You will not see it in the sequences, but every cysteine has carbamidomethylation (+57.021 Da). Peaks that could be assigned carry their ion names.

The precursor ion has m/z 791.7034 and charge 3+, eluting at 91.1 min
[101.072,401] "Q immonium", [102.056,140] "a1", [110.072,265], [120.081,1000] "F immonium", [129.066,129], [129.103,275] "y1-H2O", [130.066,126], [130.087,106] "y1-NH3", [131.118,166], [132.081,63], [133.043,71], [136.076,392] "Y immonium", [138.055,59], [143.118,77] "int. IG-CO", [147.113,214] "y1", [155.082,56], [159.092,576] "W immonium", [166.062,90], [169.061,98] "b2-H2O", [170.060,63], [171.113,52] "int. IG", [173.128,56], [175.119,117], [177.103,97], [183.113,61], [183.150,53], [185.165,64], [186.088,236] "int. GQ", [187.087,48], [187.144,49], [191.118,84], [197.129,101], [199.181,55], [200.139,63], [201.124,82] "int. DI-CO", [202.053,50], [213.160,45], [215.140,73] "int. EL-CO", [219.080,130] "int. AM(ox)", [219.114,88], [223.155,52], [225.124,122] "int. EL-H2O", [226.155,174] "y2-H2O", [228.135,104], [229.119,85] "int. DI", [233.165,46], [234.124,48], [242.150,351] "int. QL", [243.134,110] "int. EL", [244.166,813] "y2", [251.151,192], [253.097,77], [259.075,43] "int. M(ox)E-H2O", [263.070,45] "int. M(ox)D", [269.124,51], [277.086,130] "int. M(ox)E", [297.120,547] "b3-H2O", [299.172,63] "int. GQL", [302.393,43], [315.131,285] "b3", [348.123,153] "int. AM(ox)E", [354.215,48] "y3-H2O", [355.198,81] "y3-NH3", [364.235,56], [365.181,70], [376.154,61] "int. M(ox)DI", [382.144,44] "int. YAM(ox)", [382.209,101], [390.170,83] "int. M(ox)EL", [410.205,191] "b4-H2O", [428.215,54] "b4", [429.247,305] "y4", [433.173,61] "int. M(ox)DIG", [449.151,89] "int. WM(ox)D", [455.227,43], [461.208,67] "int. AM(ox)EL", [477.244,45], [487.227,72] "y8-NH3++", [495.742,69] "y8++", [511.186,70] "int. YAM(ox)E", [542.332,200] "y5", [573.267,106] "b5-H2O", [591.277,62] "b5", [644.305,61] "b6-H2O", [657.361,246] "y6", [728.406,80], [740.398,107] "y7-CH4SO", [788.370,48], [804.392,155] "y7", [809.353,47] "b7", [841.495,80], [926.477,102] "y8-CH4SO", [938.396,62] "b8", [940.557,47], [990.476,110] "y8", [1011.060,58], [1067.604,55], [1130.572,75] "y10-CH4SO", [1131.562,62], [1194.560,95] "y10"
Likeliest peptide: EGQLYAM(ox)ELQGFWM(ox)DIGQPK (99%)
Modified residues: oxidation on M7 and oxidation on M14
Elemental formula: C106H157N25O33S2
Calculated monoisotopic mass: 2372.0817 Da
Backbone bonds with an ion: 13 of 19
Residues whose order the peaks leave open: E1-Q3, A6-M7, L9-Q10, G11-F12, G17-Q18

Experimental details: Taxonomy: Homo sapiens. Recorded for this sample: strain: U2OS; material: cells; treatment: MG132 (proteasome inhibitor); dose: 10 µM; time: 4 h; medium: DMEM with 10% fetal bovine serum; extract: diGly (K-ε-GG) antibody enrichment; fraction: pool P1. The proteins had been digested by trypsin. Instrument and fragmentation method: Q Exactive, HCD.